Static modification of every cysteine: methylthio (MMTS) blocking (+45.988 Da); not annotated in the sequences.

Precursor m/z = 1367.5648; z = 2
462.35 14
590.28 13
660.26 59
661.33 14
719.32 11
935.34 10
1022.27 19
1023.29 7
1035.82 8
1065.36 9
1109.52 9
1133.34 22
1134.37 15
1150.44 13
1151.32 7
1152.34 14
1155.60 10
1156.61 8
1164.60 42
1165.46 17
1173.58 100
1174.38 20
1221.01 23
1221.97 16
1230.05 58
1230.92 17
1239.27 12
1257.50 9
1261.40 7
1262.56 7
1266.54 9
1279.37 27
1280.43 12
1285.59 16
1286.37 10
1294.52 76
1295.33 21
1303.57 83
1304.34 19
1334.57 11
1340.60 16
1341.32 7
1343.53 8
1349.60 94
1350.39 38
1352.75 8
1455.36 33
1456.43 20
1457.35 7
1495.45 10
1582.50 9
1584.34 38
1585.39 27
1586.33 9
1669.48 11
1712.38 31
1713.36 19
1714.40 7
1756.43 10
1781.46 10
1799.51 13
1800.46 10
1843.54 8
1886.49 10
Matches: {"MAADRDGSSSSSSSEEQSSEEKGEEK": "high, 99%"}
Monoisotopic mass: 2733.1155 Da
Precursor error: -0.2 ppm
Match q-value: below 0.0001
Neutral mass: 2733.115 Da
Residues the ladder does not order: M1-A2, A3-D4, R5-D6, G7-S9, S14-E15, K22-E24
Fragment matches:
1173.58: y(22)++
1294.52: b(25)++
660.26: b(6)
1230.05: b(24)++
1584.34: b(16)
1455.36: b(15)
1712.38: b(17)
1279.37: y(11)
1585.39: b(16) iso1
1133.34: y(10)-NH3
1456.43: b(15) iso1
1022.27: y(9)
1713.36: b(17) iso1
661.33: b(6) iso1
1152.34: b(12)
1799.51: b(18)
590.28: y(5)
1150.44: y(10)
1280.43: y(11) iso1
1239.27: b(13)
719.32: y(6)
1669.48: y(15)
1800.46: b(18) iso1
1886.49: b(19)
1495.45: y(13)
935.34: y(8)
1756.43: y(16)
1781.46: b(18)-H2O
1065.36: b(11)
1257.50: y(24)-H2O++
1266.54: y(24)++
1582.50: y(14)
1843.54: y(17)
1151.32: y(10) iso1
1261.40: y(11)-H2O
1262.56: y(11)-H2O iso1
1023.29: y(9) iso1

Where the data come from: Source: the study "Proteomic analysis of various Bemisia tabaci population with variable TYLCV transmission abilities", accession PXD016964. The sample derives from Bemisia tabaci. Recorded for this sample: material: whole adult insects; medium: cotton seedlings. Digestion of the proteins employed trypsin. Recorded on LTQ Orbitrap Velos. Fragment masses are of low resolution, good to about 0.5 m/z.